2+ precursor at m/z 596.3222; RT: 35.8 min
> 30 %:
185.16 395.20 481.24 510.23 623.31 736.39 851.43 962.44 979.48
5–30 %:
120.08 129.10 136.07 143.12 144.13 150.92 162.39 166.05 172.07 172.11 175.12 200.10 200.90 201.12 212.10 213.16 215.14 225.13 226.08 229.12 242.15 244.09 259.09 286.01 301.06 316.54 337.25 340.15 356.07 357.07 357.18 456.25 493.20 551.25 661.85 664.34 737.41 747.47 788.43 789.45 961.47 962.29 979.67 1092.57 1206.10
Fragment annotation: y1+ +R = 175.12, y3+ +GY = 395.20, y4+ +D = 510.23, y5+ +I = 623.31, y6+ +L = 736.39, y7+ +D = 851.43, y8+ +Q = 979.48, y9+ +L = 1092.57, b2+ +VL = 213.16, b4+ +QD = 456.25, y4-NH3+ = 493.20, y8-H2O+ = 961.47, y8-H2O++ = 481.24, a2+ = 185.16, DL-CO internal = 201.12, DL internal = 229.12, LQ internal = 242.15, QD internal = 244.09, LQD internal = 357.18, Imm-Y = 136.07
Assignment: VLQDLIDGYR (prob. 0.99)
Modified residues: none
Backbone bonds with an ion: 8 of 9
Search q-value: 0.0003
Precursor neutral mass: 1190.630 Da
Residues the ladder does not order: G8-Y9

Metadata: For digestion, trypsin was used. The instrument in this experiment was Q Exactive HF; ions were fragmented by HCD.